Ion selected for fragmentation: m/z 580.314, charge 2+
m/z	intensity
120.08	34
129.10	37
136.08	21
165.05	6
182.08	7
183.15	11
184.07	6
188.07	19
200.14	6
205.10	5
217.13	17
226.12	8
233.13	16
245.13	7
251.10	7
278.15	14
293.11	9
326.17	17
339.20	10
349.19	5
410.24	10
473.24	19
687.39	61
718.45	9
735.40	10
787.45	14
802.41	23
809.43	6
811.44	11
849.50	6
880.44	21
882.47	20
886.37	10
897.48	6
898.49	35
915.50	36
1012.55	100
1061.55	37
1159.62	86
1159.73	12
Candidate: FPLDPQLAKM (99%)
Modifications: none
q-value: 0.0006
Organism: Homo sapiens
Observed mass: 1158.613 Da
Stretches of unproven order: P5-L7, K9-M10
Marked peaks:
120.08  F immonium
200.14  int(AK)
217.13  a2
226.12  int(PQ)
245.13  b2
278.15  y2
326.17  int(PLD)
339.20  int(PQL)
349.19  y3
410.24  int(PQLA)
473.24  b4
687.39  y6
802.41  y7
811.44  b7
882.47  b8
897.48  y8-H2O
915.50  y8
1012.55  y9
1159.62  precursor

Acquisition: Species of origin: Homo sapiens. The analysis was done without digesting the sample with a protease. Instrument = Orbitrap Ascend.